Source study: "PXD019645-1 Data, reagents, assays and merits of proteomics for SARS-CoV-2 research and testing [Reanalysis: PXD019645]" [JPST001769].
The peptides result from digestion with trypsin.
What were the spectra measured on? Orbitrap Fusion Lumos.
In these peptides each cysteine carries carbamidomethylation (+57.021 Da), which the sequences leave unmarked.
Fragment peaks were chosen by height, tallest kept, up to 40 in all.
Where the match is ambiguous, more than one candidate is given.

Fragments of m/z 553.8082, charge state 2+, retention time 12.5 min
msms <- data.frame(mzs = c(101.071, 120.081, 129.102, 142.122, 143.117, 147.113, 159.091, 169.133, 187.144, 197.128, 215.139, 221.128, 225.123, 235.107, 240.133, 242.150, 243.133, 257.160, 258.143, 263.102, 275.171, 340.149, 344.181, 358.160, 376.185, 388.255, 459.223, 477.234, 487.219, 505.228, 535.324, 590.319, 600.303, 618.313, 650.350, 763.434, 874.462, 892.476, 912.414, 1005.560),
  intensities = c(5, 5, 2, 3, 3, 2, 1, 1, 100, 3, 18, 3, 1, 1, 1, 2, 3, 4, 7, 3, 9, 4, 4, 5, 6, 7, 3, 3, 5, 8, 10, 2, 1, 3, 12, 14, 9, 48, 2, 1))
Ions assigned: [(147.113, "y1 +K"), (275.171, "y2 +Q"), (388.255, "y3 +L"), (535.324, "y4 +F"), (650.350, "y5 +D"), (763.434, "y6 +I"), (892.476, "y7 +E"), (1005.560, "y8 +I"), (215.139, "b2 +TI"), (344.181, "b3 +E"), (129.102, "y1-H2O"), (257.160, "y2-H2O"), (258.143, "y2-NH3"), (874.462, "y7-H2O"), (197.128, "b2-H2O"), (187.144, "a2"), (225.123, "internal IE-H2O"), (235.107, "internal DF-CO"), (242.150, "internal LQ"), (243.133, "internal IE"), (263.102, "internal DF"), (340.149, "internal EID-H2O"), (358.160, "internal EID"), (376.185, "internal IDF"), (505.228, "internal EIDF"), (101.071, "immonium Q"), (120.081, "immonium F")]
Likeliest peptide: TIEIDFLQK (confident, 99%)
PTMs: none
Precursor mass error: -0.1 ppm
Explained intensity: 90%
Bond coverage: 8 of 8
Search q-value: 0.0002
Measured neutral mass: 1105.602 Da
Order not fixed by the main ion series: none